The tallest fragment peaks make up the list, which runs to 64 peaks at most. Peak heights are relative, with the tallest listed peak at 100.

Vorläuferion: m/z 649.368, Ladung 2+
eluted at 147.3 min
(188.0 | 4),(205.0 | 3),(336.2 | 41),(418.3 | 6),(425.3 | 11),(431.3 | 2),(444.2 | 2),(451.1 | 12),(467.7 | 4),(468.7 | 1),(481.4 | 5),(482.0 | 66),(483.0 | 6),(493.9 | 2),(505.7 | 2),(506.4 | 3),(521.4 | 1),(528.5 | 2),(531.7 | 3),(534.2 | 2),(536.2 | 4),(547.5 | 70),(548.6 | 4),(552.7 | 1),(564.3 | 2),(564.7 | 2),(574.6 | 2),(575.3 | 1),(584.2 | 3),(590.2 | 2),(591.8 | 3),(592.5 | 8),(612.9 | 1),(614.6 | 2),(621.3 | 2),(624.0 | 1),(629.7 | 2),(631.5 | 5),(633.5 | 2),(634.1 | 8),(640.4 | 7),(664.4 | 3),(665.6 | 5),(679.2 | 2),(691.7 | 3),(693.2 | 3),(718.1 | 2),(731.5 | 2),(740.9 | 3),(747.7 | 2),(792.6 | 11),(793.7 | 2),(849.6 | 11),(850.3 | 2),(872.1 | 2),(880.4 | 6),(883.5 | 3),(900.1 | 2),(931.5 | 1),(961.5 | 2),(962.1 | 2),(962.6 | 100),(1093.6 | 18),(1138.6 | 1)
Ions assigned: 205.0 y1 +W; 336.2 y2 +M; 506.4 y4 +GI; 880.4 y7 +FVQ; 418.3 b1 +[TMTpro]-I; 664.4 b3 +FV; 792.6 b4 +Q; 849.6 b5 +G; 962.6 b6 +I; 1093.6 b7 +M; 547.5 b2-18; 640.4 prec-18^2; 548.6 b2-18 13C; 793.7 b4 13C
Sequences that fit:
* [TMTpro]-IFVQGIMW (confidence 99%)
PTMs: a TMTpro tag on the N-terminus
Chemical formula: C57[13C]7H97N11[15N]2O13S
Theoretical neutral mass: 1296.7225 Da
Share of listed intensity explained: 57%
Backbone bonds with an ion: 6 of 7
Protein match: Glucose-6-phosphate isomerase (Gpi, P06745)
Residues: 498-505
Protein's organism: Mus musculus
Precursor neutral mass: 1296.721 Da
Stretches of unproven order: F2-V3

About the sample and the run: Sample origin: Mus musculus. Sample details: material: retina; mixed conditions: nine mouse strains at 4, 12 and 18 months, both sexes, plus pooled carrier channel. The proteins had been digested by trypsin. Acquired on Orbitrap Eclipse with CID. Expect fragment mass errors of up to 0.5 m/z.